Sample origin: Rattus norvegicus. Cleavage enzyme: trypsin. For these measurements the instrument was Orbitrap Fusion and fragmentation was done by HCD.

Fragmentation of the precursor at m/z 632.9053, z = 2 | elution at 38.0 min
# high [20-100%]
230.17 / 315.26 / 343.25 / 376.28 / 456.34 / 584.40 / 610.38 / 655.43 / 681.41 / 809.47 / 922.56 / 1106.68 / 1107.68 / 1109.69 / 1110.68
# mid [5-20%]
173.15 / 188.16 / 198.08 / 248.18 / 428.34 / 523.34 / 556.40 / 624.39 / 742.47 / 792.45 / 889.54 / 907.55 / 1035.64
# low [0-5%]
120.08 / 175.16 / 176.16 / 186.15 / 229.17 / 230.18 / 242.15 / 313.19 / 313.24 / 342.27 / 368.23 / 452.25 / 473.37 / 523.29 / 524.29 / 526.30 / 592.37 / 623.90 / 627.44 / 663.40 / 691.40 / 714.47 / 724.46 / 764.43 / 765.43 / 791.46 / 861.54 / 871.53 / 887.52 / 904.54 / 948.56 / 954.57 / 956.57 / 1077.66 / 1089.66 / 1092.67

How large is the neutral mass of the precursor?
Neutral mass: 1263.796 Da; formula: (m/z − 1.00728) × 2.

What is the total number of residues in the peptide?
7 residues long.

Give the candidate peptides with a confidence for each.
1. [TMT6plex]-LLQASFK[TMT6plex] 0.99

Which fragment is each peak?
m/z 230.17: whole tag
m/z 343.25: b1+
m/z 584.40: b3+
m/z 922.56: y6+
m/z 456.34: b2+
m/z 315.26: a1+
m/z 681.41: y4+
m/z 610.38: y3+
m/z 376.28: y1+
m/z 809.47: y5+
m/z 655.43: b4+
m/z 523.34: y2+
m/z 742.47: b5+
m/z 792.45: y5-NH3+
m/z 556.40: a3+
m/z 428.34: a2+
m/z 889.54: b6+
m/z 624.39: prec-NH3++
m/z 627.44: a4+
m/z 714.47: a5+
m/z 861.54: a6+
m/z 791.46: y5-H2O+
m/z 724.46: b5-H2O+
m/z 242.15: internal-LQ
m/z 871.53: b6-H2O+
m/z 623.90: prec-H2O++
m/z 313.19: internal-LQA
m/z 592.37: y3-H2O+
m/z 663.40: y4-H2O+
m/z 120.08: imm. F
m/z 904.54: y6-H2O+

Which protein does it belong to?
Microtubule-associated protein RP/EB family member 2 (Mapre2, Q3B8Q0), residues 119 to 125; number of other genes with the same peptide: 1.

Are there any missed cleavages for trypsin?
Count: 0.